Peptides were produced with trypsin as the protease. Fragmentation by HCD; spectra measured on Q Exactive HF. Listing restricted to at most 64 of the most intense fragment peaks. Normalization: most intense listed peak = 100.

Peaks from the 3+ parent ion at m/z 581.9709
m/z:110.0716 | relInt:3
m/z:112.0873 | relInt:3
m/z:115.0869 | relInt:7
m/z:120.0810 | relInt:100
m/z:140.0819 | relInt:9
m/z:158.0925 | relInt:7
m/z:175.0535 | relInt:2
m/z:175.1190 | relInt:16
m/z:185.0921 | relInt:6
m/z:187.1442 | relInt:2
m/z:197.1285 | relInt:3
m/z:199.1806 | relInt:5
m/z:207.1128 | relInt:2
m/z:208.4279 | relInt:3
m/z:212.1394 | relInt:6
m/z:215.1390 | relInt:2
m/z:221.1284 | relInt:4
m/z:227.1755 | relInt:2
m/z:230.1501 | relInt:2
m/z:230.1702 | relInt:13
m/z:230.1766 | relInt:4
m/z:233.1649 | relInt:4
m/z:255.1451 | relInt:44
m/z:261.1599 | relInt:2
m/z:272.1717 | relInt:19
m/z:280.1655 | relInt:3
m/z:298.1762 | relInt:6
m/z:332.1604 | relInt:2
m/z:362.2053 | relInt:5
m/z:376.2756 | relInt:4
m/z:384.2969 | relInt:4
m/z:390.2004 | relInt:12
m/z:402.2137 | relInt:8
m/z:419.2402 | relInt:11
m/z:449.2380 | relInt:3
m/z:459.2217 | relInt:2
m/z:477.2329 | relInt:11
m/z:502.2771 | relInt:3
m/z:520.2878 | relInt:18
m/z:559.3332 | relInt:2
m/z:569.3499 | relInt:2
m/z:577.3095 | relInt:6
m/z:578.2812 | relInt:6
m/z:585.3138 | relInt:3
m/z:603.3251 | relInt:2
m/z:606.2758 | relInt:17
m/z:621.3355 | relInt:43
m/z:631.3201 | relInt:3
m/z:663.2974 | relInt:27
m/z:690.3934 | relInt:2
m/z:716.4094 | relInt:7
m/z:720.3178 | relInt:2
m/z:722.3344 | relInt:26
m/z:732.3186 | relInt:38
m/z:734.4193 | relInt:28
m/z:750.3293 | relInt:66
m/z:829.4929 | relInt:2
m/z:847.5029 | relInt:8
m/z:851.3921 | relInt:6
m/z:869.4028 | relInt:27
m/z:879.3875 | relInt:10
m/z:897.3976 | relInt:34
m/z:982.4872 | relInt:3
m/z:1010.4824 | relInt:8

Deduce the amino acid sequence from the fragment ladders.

Since the precursor at m/z 581.9709 has charge 3+, its neutral mass is 1742.891 Da.

y series | from C-terminus | start H2O + H+ (19.018):
y1 175.1190: +156.1012 = R
y2 272.1717: +97.0527 = P
y3 419.2402: +147.0685 = F
y4 520.2878: +101.0476 = T
y5 621.3355: +101.0477 = T
y6 734.4193: +113.0838 = L/I
y7 847.5029: +113.0836 = L/I
The whole peptide (MH+) lies 896.40 above the last y ion, matching residues left unassigned

Beginning at a proton (1.007), read the b ions from the N-terminus:
b1 390.2004: +389.1931 = C(+57.02) with the terminal +229.16
b2 477.2329: +87.0325 = S
b3 606.2758: +129.0429 = E
b4 663.2974: +57.0216 = G
b5 750.3293: +87.0319 = S
b6 897.3976: +147.0683 = F
b7 1010.4824: +113.0848 = L/I

The sequence assigned to this spectrum is [TMT6plex]-C[Carbamidomethyl]SEGSFLLTTFPR, and its computed mass is 1742.886 Da. Telling L from I takes more than these masses.

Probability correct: 99%
Ion assignments:
120.0810 → Imm-F
750.3293 → b5
255.1451 → y2-NH3
621.3355 → y5
732.3186 → b5-H2O
897.3976 → b6
734.4193 → y6
663.2974 → b4
869.4028 → a6
722.3344 → a5
272.1717 → y2
520.2878 → y4
606.2758 → b3
175.1190 → y1
230.1702 → whole tag
390.2004 → b1
419.2402 → y3
477.2329 → b2
879.3875 → b6-H2O
1010.4824 → b7
847.5029 → y7
402.2137 → y3-NH3
158.0925 → y1-NH3
716.4094 → y6-H2O
578.2812 → a3
199.1806 → int LL-CO
362.2053 → a1
233.1649 → int FL-CO
197.1285 → int LT-H2O
112.0873 → Imm-R-NH3
449.2380 → a2
982.4872 → a7
502.2771 → y4-H2O
215.1390 → int LT
603.3251 → y5-H2O
459.2217 → b2-H2O
261.1599 → int FL
227.1755 → int LL
187.1442 → int LT-CO
829.4929 → y7-H2O